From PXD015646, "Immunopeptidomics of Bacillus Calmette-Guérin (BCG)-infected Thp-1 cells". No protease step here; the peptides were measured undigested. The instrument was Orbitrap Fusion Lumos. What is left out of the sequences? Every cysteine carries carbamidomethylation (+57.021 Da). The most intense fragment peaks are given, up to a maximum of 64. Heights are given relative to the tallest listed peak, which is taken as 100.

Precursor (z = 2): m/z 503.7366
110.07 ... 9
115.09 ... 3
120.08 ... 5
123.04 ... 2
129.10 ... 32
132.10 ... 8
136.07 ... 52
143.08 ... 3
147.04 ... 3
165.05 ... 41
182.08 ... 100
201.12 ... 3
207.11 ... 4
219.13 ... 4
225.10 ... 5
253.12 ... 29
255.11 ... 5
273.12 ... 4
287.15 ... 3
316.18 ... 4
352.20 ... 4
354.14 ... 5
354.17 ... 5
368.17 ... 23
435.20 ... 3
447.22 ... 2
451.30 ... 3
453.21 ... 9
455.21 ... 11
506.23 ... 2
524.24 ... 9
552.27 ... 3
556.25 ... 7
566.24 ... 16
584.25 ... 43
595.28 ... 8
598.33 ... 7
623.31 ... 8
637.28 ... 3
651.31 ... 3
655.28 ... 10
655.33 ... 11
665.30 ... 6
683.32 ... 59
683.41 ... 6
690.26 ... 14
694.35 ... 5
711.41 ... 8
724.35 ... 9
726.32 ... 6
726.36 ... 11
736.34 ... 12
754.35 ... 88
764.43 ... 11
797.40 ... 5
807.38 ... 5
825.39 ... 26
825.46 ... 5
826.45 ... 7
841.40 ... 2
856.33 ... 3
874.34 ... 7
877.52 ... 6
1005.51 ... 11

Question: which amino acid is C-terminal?
Y = tyrosine.

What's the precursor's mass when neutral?
Neutral mass = 2 × (m/z − 1.00728) = 1005.459 Da.

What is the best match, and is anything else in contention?
  MVHSEVAAY - confident, 99%

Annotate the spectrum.
182.08 -> y1, 253.12 -> y2, 368.17 -> b3, 455.21 -> b4, 584.25 -> b5, 683.32 -> b6, 754.35 -> b7, 825.39 -> b8, 566.24 -> b5-H2O, 665.30 -> b6-H2O, 736.34 -> b7-H2O, 807.38 -> b8-H2O, 556.25 -> a5, 797.40 -> a8, 115.09 -> internal-AA-CO, 143.08 -> internal-AA, 225.10 -> internal-HS, 354.14 -> internal-HSE, 453.21 -> internal-VHSE, 110.07 -> imm. H, 136.07 -> imm. Y

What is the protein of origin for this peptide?
TOX high mobility group box family member 2 (TOX2, Q96NM4, Homo sapiens), residues 150 to 158.

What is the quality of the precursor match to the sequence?
Referenced to the computed m/z of 503.7368, the error is -0.3 ppm.

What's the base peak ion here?
Identity of m/z 182.08: y1 - the last residue (Y), charge 1+.

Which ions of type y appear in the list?
y1 and y2.